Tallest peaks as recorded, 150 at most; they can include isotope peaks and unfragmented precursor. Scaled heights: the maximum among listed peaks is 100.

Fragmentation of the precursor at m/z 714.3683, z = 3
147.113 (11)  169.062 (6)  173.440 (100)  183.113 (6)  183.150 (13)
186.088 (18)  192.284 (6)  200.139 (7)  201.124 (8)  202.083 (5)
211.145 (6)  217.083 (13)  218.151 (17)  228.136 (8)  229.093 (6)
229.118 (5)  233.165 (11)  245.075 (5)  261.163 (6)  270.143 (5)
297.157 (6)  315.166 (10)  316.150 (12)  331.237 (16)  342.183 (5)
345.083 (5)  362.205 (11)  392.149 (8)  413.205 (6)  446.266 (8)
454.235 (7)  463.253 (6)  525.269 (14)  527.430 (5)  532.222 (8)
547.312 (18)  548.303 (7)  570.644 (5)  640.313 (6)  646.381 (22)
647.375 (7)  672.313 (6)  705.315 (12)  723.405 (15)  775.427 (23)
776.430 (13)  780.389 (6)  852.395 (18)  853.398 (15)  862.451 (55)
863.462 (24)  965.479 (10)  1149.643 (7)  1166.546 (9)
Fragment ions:
* 147.113 = y1
* 169.062 = b2-NH3
* 186.088 = b2
* 200.139 = y2-H2O
* 201.124 = y2-NH3
* 202.083 = int. SN
* 217.083 = int. SE
* 218.151 = y2
* 228.136 = int. NL
* 229.118 = int. EV
* 233.165 = int. FL-CO
* 261.163 = int. FL
* 297.157 = int. LSN-H2O
* 315.166 = int. LSN
* 316.150 = int. SEV
* 331.237 = y3
* 392.149 = int. DEF
* 446.266 = y4
* 547.312 = y5
* 640.313 = b11++
* 646.381 = y6
* 705.315 = b6
* 775.427 = y7
* 776.430 = y7 isotope
* 852.395 = b7
* 853.398 = b7 isotope
* 862.451 = y8
* 863.462 = y8 isotope
* 965.479 = b8
* 1166.546 = b10
Putative IDs:
1. ANFKDEFLSNLSEVTDIAK, 90%
Elemental formula: C95H149N23O33
Calculated monoisotopic mass: 2140.0688 Da
Error: +6.7 ppm
Explained intensity: 60%
Backbone bonds with an ion: 13 of 18
Protein match: Anaerobic nitric oxide reductase flavorubredoxin (FlRd) (FlavoRb) (norV, Q18B19)
Position in protein: 54-72
Order not shown by the fragments: A1-N2, F3-E6, S9-N10

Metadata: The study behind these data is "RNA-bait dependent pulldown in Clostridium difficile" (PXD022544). Sample origin: Clostridioides difficile 630. The sample: strain: 630; material: cell lysate; extract: RNA-bait pull-down eluate (streptavidin beads). Proteolysis was carried out with trypsin. The mass spectrometer used was Orbitrap Fusion, with HCD as the fragmentation method.